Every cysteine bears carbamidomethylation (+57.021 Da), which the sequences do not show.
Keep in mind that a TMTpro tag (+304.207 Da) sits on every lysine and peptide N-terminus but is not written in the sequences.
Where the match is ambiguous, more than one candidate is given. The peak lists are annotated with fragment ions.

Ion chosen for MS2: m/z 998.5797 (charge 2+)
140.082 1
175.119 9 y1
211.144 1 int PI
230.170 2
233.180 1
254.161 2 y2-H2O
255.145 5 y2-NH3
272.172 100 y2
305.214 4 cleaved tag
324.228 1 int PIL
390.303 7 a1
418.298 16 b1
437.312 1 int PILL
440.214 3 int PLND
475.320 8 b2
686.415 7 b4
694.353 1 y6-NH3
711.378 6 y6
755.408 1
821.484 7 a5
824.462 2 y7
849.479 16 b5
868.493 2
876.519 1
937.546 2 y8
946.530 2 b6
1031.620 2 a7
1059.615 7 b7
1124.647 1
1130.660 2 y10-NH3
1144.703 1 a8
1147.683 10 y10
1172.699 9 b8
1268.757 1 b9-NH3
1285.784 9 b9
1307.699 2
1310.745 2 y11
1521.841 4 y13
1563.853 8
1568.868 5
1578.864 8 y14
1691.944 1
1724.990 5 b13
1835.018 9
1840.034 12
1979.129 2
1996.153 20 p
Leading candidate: LGPNYPILLPLNDPR - almost certain
Precursor mass error: -1.5 ppm | Bonds covered: 10 of 14 | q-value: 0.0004 | From protein: Alpha-2-HS-glycoprotein (AHSG, A0A9F2WAQ5) | Residues: 141-155 | Species: Python bivittatus | Measured neutral mass: 1995.145 Da

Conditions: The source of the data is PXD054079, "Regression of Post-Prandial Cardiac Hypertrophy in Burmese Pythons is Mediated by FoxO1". Sampled organism(s): Python bivittatus. Sample details: material: heart ventricle tissue; mixed: pooled feeding timepoints (TMT multiplex). The peptides result from digestion with trypsin. Acquisition was done on Q Exactive HF-X. The peak lists were processed by MaxQuant, which moves fragments of known charge to their 1+ m/z.